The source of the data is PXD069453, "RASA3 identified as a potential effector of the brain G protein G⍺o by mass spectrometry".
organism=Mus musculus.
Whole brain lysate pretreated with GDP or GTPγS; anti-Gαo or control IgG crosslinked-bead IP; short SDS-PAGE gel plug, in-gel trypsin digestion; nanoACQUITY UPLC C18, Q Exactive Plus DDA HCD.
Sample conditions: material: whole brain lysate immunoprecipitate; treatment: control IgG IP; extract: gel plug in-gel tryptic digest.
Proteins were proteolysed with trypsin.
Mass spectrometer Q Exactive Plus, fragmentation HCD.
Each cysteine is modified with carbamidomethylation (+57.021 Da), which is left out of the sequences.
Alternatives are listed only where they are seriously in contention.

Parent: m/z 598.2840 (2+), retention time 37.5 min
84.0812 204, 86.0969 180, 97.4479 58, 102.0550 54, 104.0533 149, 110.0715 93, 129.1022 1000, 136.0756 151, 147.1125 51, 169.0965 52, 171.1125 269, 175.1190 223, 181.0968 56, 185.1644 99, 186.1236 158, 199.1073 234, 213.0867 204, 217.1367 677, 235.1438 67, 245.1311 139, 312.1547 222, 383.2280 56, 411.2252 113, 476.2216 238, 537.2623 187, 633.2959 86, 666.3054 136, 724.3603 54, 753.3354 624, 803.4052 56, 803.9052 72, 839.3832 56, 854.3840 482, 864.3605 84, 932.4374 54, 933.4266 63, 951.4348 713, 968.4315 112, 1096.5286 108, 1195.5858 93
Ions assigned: 175.1190: y1 +R; 537.2623: y5; 666.3054: y6 +E; 753.3354: y7 +S; 854.3840: y8 +T; 951.4348: y9 +P; 476.2216: y9 2+; 245.1311: b2 +ML; 933.4266: y9-H2O; 217.1367: a2; 171.1125: PT-CO internal; 181.0968: PT-H2O internal; 199.1073: PT internal; 86.0969: imm L/I; 102.0550: imm E; 104.0533: imm M
Putative peptide: MLPTSESSTSR, probability 99%
Modified residues: none
Elemental formula: C47H82N14O20S
Taxon: Mus musculus
Residues the ladder does not order: M1-L2, S7-S10